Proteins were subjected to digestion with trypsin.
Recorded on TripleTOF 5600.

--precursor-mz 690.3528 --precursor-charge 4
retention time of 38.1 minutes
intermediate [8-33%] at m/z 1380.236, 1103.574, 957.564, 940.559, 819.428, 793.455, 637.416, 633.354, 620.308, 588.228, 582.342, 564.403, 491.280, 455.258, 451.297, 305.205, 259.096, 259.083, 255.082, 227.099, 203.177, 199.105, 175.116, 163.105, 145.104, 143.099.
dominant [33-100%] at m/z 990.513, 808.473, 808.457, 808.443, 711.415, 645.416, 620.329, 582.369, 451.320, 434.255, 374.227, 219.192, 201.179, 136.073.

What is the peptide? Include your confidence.
1. [iTRAQ8plex]-EGEAQGNLFLDDDELPEMK[iTRAQ8plex] 99%

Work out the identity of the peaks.
451.32: y1+
582.37: y2+
711.42: y3+
808.46: y4+
434.26: b1+
491.28: b2+
620.33: b3+
819.43: b5+
1103.57: b8+

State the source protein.
alpha-D-xyloside xylohydrolase (DS421_19g671600, A0A6B9VD99), residues 804 to 822; it is shared, with other genes numbering 2.

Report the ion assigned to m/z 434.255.
Ion: b1+. m/z: 434.255. Corresponds to the first residue (E), charge 1+.

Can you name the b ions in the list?
b1, b2, b3, b5 and b8.

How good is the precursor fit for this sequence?
Taking 690.3480 as the calculated m/z, the error equals +7.0 ppm.